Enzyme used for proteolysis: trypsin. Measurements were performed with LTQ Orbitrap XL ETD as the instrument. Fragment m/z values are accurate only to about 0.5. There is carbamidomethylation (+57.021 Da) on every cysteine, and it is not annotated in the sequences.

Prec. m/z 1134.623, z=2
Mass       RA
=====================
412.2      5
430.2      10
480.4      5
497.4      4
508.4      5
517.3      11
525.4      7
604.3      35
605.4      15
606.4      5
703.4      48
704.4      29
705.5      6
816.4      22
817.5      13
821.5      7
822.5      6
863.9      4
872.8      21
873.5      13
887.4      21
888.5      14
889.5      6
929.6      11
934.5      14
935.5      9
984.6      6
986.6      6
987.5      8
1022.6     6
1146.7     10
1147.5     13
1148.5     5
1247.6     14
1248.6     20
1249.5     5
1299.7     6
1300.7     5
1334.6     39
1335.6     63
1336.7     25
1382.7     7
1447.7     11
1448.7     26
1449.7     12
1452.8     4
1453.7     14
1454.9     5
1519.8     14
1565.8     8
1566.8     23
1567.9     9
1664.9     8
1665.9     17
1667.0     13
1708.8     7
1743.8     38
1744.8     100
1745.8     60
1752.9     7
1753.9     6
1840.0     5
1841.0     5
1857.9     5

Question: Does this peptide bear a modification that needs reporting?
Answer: Nope.

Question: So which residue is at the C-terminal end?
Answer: R = arginine.

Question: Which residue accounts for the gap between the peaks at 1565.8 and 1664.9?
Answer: A gap of 99.1 fits valine (V), residue mass 99.1.

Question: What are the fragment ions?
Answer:
412.2 b4
430.2 y4
497.4 a5
508.4 b5-NH3
517.3 y5
525.4 b5
604.3 y6
703.4 y7
704.4 y7 iso1
816.4 y8
817.5 y8 iso1
821.5 b8
872.8 y17²⁺
887.4 y9
888.5 y9 iso1
934.5 b9
935.5 b9 iso1
986.6 y10
1146.7 y11
1247.6 y12
1334.6 y13
1447.7 y14
1452.8 b14
1565.8 b15
1664.9 b16
1743.8 y17
1840.0 y18-NH3
1841.0 y18-NH3 iso1

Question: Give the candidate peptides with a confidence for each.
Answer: LVAQLPQALSTCVAIVSSPSAR
Confidence: very strong
Other possibilities: none in contention

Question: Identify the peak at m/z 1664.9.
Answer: m/z 1664.9, ion b16, the first 16 residues (LVAQLPQALSTCVAIV), charge 1+.

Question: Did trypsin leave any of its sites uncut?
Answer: No site was missed.

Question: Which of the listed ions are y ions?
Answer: y4, y5, y6, y7, y8, y9, y10, y11, y12, y13, y14 and y17.